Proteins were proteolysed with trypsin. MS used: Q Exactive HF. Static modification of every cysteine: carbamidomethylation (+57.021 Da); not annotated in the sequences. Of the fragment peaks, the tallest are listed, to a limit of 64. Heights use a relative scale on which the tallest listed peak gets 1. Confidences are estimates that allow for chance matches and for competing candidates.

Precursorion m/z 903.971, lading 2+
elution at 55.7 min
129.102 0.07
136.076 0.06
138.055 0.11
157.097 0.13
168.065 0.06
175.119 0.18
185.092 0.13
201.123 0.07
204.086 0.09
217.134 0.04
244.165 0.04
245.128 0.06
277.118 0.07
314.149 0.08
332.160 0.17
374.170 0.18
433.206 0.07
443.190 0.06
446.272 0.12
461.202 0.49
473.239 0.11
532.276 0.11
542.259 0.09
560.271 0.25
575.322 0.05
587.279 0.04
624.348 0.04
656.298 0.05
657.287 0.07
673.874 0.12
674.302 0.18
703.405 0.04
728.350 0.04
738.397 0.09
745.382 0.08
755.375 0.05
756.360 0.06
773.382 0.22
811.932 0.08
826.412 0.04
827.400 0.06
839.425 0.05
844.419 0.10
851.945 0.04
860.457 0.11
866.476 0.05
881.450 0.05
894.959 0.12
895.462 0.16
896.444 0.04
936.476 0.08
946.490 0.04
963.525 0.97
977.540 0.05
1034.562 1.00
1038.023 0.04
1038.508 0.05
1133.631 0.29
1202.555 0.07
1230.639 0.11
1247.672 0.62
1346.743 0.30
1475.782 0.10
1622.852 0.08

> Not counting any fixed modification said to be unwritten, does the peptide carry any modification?
Negative.

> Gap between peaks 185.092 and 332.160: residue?
For a gap of 147.068, the match is phenylalanine (F), with residue mass 147.068.

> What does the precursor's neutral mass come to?
Neutral mass: 1805.927 Da; formula: (m/z − 1.00728) × 2.

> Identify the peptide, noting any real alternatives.
1) SPFEVNVAPYKESAIR	0.99

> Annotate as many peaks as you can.
1034.562 [y9], 963.525 [y8], 1247.672 [y11], 461.202 [b4], 1346.743 [y12], 1133.631 [y10], 560.271 [b5], 773.382 [b7], 374.170 [internal-PFE], 175.119 [y1], 332.160 [b3], 895.462 [parent-NH3^2], 157.097 [a2], 185.092 [b2], 446.272 [y4], 673.874 [y12^2], 894.959 [parent-H2O^2], 473.239 [internal-PFEV], 860.457 [y15^2], 1230.639 [y11-NH3], 532.276 [a5], 1475.782 [y13], 844.419 [b8], 542.259 [b5-H2O], 738.397 [y13^2], 314.149 [b3-H2O], 1622.852 [y14], 745.382 [a7], 811.932 [y14^2], 277.118 [internal-FE], 433.206 [a4], 657.287 [b6-NH3], 136.076 [immonium Y], 756.360 [b7-NH3], 827.400 [b8-NH3], 245.128 [internal-PF], 443.190 [b4-H2O], 755.375 [b7-H2O], 866.476 [y7], 656.298 [b6-H2O], 217.134 [internal-PF-CO], 826.412 [b8-H2O], 851.945 [y15-NH3^2], 587.279 [internal-PFEVN], 946.490 [y8-NH3], 703.405 [y6]